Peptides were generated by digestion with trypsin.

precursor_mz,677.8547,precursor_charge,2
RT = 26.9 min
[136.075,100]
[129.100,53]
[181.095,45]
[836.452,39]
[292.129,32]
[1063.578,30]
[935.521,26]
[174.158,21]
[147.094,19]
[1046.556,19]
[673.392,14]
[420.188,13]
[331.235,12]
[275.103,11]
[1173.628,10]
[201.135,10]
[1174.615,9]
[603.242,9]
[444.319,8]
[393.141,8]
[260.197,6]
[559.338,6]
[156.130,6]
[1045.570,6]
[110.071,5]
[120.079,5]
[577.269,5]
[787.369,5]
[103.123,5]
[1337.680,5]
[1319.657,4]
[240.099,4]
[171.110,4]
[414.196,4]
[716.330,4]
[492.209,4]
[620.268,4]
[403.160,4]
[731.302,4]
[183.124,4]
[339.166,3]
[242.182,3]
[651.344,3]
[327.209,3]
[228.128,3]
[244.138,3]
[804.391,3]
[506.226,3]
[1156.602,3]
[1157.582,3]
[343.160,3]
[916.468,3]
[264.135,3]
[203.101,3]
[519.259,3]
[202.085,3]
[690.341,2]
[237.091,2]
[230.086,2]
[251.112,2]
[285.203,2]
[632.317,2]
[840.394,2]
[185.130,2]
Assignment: YQQVYNDIALK - 99%
Mods: none; Formula: C62H95N15O19; Bonds covered: 7 of 10; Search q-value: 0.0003; Observed mass: 1353.695 Da; Order taken from the database: Y1-Q2, N6-D7, L10-K11
Fragment ions: 136.075 -> Y immonium; 185.130 -> internal IA; 260.197 -> y2; 264.135 -> a2; 275.103 -> b2-NH3; 292.129 -> b2; 331.235 -> y3; 343.160 -> internal NDI; 393.141 -> internal YND; 403.160 -> b3-NH3; 414.196 -> internal NDIA; 420.188 -> b3; 444.319 -> y4; 492.209 -> internal VYND; 506.226 -> internal YNDI; 519.259 -> b4; 673.392 -> y6; 836.452 -> y7; 935.521 -> y8; 1045.570 -> y9-H2O; 1046.556 -> y9-NH3; 1063.578 -> y9; 1173.628 -> y10-H2O; 1174.615 -> y10-NH3